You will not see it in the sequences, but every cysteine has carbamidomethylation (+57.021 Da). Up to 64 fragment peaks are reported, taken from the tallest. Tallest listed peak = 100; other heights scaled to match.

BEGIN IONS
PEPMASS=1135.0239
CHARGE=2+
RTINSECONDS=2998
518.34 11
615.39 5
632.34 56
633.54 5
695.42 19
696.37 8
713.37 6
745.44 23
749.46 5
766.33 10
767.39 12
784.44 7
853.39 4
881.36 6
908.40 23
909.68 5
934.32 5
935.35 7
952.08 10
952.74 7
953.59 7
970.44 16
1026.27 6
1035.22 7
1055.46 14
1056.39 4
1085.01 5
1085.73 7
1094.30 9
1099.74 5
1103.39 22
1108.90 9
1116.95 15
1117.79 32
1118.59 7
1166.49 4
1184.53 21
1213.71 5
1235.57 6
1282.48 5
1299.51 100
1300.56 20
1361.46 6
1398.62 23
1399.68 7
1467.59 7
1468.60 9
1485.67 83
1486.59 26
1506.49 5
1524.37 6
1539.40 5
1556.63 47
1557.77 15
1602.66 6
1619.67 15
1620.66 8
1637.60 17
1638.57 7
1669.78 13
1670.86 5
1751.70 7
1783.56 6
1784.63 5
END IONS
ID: SLDGLNLASVDEM[+15.9949]YINNNDR
Assignment confidence: 0.99
Other possibilities: none found
Formula: C93H149N27O37S
Monoisotopic mass: 2268.0328 Da
Error: +0.2 ppm
Matched intensity: 71%
Bond coverage: 12 of 19
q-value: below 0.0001
Fragment assignments: [(1299.51, "y10"), (1485.67, "y12"), (632.34, "y5"), (1556.63, "y13"), (1486.59, "y12 iso1"), (908.40, "y7"), (745.44, "y6"), (1398.62, "y11"), (1184.53, "y9"), (1300.56, "y10 iso1"), (695.42, "b7-H2O"), (970.44, "b10"), (1619.67, "b15-H2O"), (1557.77, "y13 iso1"), (1055.46, "y8"), (1669.78, "y14"), (767.39, "b8-NH3"), (518.34, "y4"), (766.33, "b8-H2O"), (1468.60, "y12-NH3"), (1620.66, "b15-H2O iso1"), (784.44, "b8"), (1467.59, "y12-H2O"), (1035.22, "y18(2+)"), (1751.70, "b16"), (1399.68, "y11 iso1"), (713.37, "b7"), (633.54, "y5 iso1"), (1282.48, "y10-NH3"), (1670.86, "y14 iso1"), (853.39, "b9-H2O"), (1056.39, "y8 iso1"), (1166.49, "y9-H2O")]

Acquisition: The sample comes from Verticillium longisporum. Conditions of this sample: strain: Vl43; material: culture supernatant (exoproteome); medium: simulated xylem medium; time: 4 days in test medium after 4 days pre-culture. The protease here was trypsin. Mass spectrometer: LTQ Orbitrap Velos. Fragmentation method: CID. Fragment m/z values are accurate only to about 0.5.